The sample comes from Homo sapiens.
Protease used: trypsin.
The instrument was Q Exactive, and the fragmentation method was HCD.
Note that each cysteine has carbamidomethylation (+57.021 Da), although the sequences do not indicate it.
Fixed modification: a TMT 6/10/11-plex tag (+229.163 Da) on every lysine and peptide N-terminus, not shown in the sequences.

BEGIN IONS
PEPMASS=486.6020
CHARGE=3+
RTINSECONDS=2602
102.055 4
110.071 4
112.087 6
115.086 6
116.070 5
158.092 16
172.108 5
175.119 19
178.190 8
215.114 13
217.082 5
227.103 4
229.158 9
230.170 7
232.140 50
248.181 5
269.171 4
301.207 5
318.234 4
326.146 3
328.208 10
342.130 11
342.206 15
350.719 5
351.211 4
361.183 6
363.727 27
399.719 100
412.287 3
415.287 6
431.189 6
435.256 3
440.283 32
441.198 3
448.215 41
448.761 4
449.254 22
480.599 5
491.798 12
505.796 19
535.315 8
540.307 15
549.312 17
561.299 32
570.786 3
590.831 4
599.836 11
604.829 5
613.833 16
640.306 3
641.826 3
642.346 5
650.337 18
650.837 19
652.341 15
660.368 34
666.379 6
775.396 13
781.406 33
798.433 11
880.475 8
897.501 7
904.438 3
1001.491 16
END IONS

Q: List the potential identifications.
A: ARPEDVISEGR [secure, 99%]

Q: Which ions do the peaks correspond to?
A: 102.06 is imm(E) | 112.09 is imm(R-NH3) | 158.09 is y1-NH3 | 175.12 is y1 | 215.11 is y2-NH3 | 217.08 is internal SE | 227.10 is internal PE | 229.16 is b2++ | 230.17 is intact tag | 232.14 is y2 | 269.17 is b3-NH3++ | 301.21 is b1 | 342.13 is internal PED | 342.21 is b4++ | 361.18 is y3 | 399.72 is b5++ | 431.19 is y4-NH3 | 440.28 is b2-NH3 | 441.20 is internal PEDV | 448.22 is y4 | 449.25 is b6++ | 480.60 is precursor-H2O+++ | 505.80 is b7++ | 540.31 is b8-H2O++ | 549.31 is b8++ | 561.30 is y5 | 570.79 is y10-NH3++ | 604.83 is b9-H2O++ | 613.83 is b9++ | 642.35 is b10++ | 660.37 is y6 | 666.38 is b4-NH3 | 775.40 is y7 | 781.41 is b5-NH3 | 798.43 is b5 | 880.48 is b6-NH3 | 897.50 is b6 | 904.44 is y8 | 1001.49 is y9

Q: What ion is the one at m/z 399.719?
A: The identity of the m/z 399.719 peak is b5++: the first 5 residues (ARPED), charge 2+.